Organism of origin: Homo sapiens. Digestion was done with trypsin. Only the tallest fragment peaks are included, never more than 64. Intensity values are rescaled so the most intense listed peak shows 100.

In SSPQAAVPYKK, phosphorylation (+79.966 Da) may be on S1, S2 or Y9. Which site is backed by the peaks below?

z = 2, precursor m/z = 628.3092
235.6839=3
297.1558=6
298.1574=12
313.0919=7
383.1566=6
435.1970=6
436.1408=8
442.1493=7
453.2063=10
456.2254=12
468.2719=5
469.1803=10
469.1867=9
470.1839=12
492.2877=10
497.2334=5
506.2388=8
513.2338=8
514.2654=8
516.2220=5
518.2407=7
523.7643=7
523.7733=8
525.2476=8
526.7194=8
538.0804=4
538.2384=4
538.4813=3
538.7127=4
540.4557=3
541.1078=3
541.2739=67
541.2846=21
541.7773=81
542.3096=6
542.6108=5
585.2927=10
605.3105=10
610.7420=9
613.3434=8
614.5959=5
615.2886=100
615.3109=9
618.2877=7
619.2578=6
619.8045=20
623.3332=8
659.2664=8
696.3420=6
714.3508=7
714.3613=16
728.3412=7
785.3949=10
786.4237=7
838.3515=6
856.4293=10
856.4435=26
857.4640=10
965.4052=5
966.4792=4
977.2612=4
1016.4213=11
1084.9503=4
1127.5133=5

Checked against y9++ at 541.2739, y4+ at 615.2886 and y5+ at 714.3613: Y9 fits, no fit for S2. Putting the modification on Y9 matches y9++ at 541.2739, y4+ at 615.2886 and y5+ at 714.3613; putting it on S1 does not. Site assignment: Y9 (SSPQAAVPY[Phospho]KK).

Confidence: 99%
Fragment assignments: [(297.1558, "int(PQA)"), (383.1566, "b4-NH3+"), (453.2063, "b5-H2O+"), (469.1867, "int(PY[Phospho]K)"), (518.2407, "y3+"), (541.2739, "y9++"), (541.7773, "y9++ isotope"), (615.2886, "y4+"), (714.3613, "y5+"), (785.3949, "y6+"), (856.4293, "y7+")]